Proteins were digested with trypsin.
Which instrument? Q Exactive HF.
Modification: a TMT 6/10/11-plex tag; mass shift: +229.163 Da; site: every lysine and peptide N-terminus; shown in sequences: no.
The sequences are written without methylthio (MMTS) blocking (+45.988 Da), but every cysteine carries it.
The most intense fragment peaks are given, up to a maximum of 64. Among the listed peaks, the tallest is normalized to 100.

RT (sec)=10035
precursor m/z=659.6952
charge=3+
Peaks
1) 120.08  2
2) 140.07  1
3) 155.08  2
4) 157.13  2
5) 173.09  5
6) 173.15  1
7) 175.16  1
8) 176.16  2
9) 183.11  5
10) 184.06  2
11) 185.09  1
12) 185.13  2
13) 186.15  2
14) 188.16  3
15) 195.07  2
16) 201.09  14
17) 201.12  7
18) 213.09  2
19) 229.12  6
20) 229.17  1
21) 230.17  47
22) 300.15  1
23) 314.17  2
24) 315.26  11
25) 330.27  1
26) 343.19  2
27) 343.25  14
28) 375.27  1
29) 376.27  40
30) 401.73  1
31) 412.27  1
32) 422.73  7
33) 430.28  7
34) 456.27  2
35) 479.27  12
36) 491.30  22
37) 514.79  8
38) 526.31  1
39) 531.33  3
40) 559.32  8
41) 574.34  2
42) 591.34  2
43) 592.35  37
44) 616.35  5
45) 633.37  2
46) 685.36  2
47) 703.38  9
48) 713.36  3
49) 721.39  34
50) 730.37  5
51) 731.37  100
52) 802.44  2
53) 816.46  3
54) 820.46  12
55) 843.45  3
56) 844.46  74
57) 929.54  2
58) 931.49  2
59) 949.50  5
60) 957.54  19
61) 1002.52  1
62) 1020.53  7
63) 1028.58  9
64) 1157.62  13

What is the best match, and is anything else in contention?
ISEGDLIAEVETDK (0.99)

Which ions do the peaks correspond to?
b5 731.37, b6 844.46, tag ion 230.17, y1 376.27, y3 592.35, y4 721.39, y2 491.30, b7 957.54, int AE 201.09, b1 343.25, b9 1157.62, y5 820.46, a1 315.26, y4-H2O 703.38, b8 1028.58, b3 559.32, int DL-CO 201.12, b2 430.28, y7 1020.53, int DL 229.12, b4 616.35, y6 949.50, int AE-CO 173.09, a6 816.46, b5-H2O 713.36, a3 531.33, y5-H2O 802.44, y3-H2O 574.34, int IA 185.13, int IAE 314.17, y6-H2O 931.49, int IA-CO 157.13, a7 929.54, b2-H2O 412.27, y5-H2O^2 401.73, y7-H2O 1002.52, int AEV 300.15

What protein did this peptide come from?
Dihydrolipoyllysine-residue acetyltransferase component of pyruvate dehydrogenase complex, mitochondrial (Dlat, Q8BMF4, Mus musculus), residues 118 to 131 (shared; other genes: 1).

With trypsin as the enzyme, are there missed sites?
Missed cleavages: none.

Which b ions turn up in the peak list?
b1, b2, b3, b4, b5, b6, b7, b8 and b9.